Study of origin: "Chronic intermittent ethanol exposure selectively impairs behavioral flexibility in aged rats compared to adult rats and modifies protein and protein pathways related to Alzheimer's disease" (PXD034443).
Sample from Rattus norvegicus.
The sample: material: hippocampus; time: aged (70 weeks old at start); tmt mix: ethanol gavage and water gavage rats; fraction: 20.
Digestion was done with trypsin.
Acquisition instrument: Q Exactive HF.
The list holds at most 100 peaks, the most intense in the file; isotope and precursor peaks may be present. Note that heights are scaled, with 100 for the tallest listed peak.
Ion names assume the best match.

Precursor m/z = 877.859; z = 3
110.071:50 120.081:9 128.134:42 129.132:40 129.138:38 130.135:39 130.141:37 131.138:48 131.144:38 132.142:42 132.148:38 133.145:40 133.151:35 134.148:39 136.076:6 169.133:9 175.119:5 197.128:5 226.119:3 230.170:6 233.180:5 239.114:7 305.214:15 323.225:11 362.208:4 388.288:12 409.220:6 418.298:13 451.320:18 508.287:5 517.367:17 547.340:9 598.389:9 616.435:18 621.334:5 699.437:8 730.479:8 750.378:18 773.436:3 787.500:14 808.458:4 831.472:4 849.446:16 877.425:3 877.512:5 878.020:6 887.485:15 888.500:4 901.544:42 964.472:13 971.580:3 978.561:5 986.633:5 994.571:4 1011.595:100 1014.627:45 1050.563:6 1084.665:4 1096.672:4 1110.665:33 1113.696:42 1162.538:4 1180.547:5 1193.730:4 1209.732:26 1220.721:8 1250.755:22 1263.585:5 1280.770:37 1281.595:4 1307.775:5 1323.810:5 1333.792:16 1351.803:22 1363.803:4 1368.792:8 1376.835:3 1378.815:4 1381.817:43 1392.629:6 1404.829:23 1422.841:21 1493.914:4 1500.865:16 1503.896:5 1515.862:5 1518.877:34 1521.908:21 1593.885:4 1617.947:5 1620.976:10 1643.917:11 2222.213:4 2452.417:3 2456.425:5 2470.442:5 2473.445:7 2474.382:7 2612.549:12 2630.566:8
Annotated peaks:
175.12 y1 +R
1011.60 y9
1110.67 y10 +V
1209.73 y11 +V
1280.77 y12 +A
1381.82 y13 +T
1518.88 y14 +H
1617.95 y15 +V
418.30 b1 +[TMTpro]-L
517.37 b2 +V
616.44 b3 +V
730.48 b4 +N
787.50 b5 +G
901.54 b6 +N
1014.63 b7 +L
1113.70 b8 +V
1250.76 b9 +H
1351.80 b10 +T
1422.84 b11 +A
1521.91 b12 +V
1620.98 b13 +V
994.57 y9-NH3
1363.80 y13-H2O
1500.87 y14-H2O
1096.67 b8-NH3
1333.79 b10-H2O
1404.83 b11-H2O
1503.90 b12-H2O
971.58 b16-NH3^2+
1220.72 b21-NH3^2+
986.63 a7
1323.81 a10
1493.91 a12
169.13 internal VP-CO
197.13 internal VP
226.12 internal PQ
239.11 internal HT
409.22 internal VHTA
110.07 immonium H
305.21 cleaved tag
128.13 reporter
129.13 reporter
129.14 reporter
130.14 reporter
130.14 reporter
131.14 reporter
131.14 reporter
132.14 reporter
132.15 reporter
133.15 reporter
133.15 reporter
134.15 reporter
Suggested sequence: [TMTpro]-LVVNGNLVHTAVVPQLQLVASR
P(correct): 99%
Other contenders: none close
Modifications: a TMTpro tag on the N-terminus | Chemical formula: C112[13C]7H204N32[15N]2O32 | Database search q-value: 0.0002 | Precursor neutral mass: 2630.555 Da | Residues the ladder does not order: P14-S21